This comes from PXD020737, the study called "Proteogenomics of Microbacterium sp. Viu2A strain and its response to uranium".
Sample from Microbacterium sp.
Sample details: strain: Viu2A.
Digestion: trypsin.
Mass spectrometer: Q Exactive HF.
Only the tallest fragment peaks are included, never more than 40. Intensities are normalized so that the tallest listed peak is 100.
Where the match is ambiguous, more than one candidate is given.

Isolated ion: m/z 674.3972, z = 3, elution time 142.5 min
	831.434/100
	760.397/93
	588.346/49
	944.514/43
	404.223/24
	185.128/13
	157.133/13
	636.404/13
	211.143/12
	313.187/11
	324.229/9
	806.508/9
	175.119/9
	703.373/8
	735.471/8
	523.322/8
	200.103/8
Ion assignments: 157.133: a2 | 175.119: y1 | 185.128: b2 | 200.103: internal AQ | 211.143: internal PL | 313.187: b3 | 324.229: internal PLI | 404.223: y3 | 523.322: b5 | 588.346: y5 | 636.404: b6 | 703.373: y6 | 735.471: b7 | 760.397: y7 | 806.508: b8 | 831.434: y8 | 944.514: y9
First choice: IAQPLIVAASLIAGDALTQR (almost certain, 99%)
Modified residues: none
Formula: C90H157N25O27
Precursor error: +0.8 ppm
Intensity explained: 100%
Bond coverage: 13 of 19
Observed mass: 2020.170 Da